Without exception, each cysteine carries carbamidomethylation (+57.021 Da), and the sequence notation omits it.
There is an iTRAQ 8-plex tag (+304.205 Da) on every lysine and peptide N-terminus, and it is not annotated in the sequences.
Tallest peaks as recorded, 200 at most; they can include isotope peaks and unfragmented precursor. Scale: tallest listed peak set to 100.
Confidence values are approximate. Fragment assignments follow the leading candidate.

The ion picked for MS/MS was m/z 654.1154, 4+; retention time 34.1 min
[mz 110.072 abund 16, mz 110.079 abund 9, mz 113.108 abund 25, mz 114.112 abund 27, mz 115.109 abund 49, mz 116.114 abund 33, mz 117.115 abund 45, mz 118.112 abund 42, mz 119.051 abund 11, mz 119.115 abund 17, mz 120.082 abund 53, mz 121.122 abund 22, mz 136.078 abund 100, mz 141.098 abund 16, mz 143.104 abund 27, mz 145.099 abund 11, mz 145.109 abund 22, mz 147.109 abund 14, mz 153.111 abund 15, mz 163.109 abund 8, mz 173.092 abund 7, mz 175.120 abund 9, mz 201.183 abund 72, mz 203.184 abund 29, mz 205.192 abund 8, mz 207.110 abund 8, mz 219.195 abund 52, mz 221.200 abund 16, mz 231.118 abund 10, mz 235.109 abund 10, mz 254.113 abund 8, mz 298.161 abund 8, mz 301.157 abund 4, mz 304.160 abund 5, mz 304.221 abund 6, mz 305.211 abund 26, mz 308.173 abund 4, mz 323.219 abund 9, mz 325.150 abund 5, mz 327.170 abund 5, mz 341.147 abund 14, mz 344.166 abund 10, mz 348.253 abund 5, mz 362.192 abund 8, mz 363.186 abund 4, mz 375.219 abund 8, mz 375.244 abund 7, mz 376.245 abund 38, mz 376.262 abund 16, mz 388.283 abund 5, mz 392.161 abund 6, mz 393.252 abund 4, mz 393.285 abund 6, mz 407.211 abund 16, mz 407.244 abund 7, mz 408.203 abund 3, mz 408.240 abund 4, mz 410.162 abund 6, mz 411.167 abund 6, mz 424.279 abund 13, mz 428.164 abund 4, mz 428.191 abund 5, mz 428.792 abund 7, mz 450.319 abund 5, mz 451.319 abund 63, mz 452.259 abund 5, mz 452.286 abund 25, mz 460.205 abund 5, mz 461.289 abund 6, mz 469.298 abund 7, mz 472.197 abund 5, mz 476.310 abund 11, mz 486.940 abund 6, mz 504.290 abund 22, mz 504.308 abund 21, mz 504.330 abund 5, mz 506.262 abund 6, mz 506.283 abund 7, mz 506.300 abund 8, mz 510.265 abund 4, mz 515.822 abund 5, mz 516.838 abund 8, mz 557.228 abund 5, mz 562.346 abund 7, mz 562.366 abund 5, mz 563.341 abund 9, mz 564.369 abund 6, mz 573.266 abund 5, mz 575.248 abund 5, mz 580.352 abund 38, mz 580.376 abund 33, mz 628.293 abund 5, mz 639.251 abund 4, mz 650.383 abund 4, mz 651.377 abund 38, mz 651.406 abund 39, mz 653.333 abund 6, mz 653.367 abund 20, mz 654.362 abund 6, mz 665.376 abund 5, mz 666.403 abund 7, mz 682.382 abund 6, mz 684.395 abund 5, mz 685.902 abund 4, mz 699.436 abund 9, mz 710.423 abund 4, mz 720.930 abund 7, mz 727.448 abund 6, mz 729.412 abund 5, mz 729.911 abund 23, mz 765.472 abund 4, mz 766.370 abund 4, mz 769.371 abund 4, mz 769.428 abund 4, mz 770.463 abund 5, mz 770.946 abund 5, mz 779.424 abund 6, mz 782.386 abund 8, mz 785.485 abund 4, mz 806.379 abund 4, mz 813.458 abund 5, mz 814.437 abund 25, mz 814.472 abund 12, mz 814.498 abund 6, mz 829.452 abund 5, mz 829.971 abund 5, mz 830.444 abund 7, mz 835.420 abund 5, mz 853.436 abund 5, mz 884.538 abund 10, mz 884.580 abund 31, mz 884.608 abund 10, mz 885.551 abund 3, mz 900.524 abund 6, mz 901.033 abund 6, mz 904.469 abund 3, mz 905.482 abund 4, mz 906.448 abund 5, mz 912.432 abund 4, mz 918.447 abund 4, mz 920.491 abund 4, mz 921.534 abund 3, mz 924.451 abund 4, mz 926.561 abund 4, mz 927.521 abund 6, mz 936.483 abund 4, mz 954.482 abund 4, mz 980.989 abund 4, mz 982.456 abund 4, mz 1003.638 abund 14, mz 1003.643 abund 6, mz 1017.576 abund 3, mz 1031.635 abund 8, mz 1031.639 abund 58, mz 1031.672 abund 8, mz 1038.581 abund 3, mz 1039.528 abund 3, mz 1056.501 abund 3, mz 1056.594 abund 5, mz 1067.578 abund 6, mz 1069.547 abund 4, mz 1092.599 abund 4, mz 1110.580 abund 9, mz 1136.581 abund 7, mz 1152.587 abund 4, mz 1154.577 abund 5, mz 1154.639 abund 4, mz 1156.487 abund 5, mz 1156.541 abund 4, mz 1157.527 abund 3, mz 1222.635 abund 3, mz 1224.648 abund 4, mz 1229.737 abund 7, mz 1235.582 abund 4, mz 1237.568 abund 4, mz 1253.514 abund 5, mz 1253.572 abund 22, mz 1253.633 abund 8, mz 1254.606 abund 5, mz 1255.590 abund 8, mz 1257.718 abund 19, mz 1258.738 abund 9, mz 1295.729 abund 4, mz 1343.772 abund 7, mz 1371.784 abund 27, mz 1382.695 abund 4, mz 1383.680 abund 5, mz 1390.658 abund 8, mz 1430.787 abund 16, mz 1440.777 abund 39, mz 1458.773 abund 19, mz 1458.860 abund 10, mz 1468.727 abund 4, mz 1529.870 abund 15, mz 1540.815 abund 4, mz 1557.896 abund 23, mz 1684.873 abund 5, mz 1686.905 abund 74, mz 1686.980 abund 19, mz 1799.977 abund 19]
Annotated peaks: 451.32 is y(1) +K, 580.35 is y(2) +E, 651.41 is y(3) +A, 814.47 is y(4) +Y, 1056.59 is y(6) +EL, 452.29 is b(1) +F, 884.58 is b(2) +K, 1031.64 is b(3) +F, 1371.78 is b(6) +PEN, 729.91 is b(7)^2 +S, 1557.90 is b(8) +V, 1686.91 is b(9) +E, 900.52 is b(10)^2 +L, 1017.58 is b(12)^2 +YA, 562.35 is y(2)-H2O, 563.34 is y(2)-NH3, 1038.58 is y(6)-H2O, 1468.73 is y(10)-NH3, 770.95 is b(8)-NH3^2, 424.28 is a(1), 1003.64 is a(3), 341.15 is PEN internal, 136.08 is Imm-Y, 305.21 is whole tag, 113.11 is reporter ion, 114.11 is reporter ion, 115.11 is reporter ion, 116.11 is reporter ion, 117.12 is reporter ion, 118.11 is reporter ion, 119.12 is reporter ion, 121.12 is reporter ion, 901.03 is b(10)^2+i
Possible sequences:
1. FKFPENSVELYAEK [0.99]
PTMs: only the fixed ones; Share of listed intensity explained: 36%; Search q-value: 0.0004; From protein: KH type-2 domain-containing protein (Ahy_A03g013881, A0A445DWK8); Protein's organism: Arachis hypogaea; Measured neutral mass: 2612.432 Da; Order taken from the database: P4-N6

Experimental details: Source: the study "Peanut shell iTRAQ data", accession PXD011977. Sample source (organism): Arachis hypogaea. Conditions of this sample: run type: fraction series; material: shell; extract: high-pH reversed-phase peptide fraction; itraq channels: mixed treatment conditions. The peptides result from digestion with trypsin. Acquisition was done on TripleTOF 5600.